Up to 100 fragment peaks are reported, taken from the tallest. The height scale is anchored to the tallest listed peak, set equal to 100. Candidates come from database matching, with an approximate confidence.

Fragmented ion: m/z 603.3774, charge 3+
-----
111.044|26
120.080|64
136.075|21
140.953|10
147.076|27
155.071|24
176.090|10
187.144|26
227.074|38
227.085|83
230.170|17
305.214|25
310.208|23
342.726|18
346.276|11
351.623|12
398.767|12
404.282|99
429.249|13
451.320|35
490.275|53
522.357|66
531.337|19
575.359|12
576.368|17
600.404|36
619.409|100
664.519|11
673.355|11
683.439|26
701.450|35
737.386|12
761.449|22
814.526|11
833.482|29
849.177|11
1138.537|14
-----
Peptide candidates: {"[TMTpro]-VPVTLFDLPAK[TMTpro]": 0.99}
Modifications: a TMTpro tag on the N-terminus and a TMTpro tag on K11; Molecular formula: C74[13C]14H144N14[15N]4O21; Precursor error: -0.0 ppm; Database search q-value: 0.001; Stretches of unproven order: P2-V3, L5-L8
Annotation: 451.320 [y_1], 522.357 [y_2], 619.409 [y_3], 310.208 [y_3++], 404.282 [b_1], 600.404 [b_3], 701.450 [b_4], 683.439 [b_4-H2O], 673.355 [PVTLFD internal], 120.080 [imm F], 305.214 [intact tag]

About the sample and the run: Digestion of the proteins employed trypsin. Acquisition instrument: Orbitrap Exploris 480. Processing: isotope clusters collapsed and converted to charge 1; other peaks left as measured.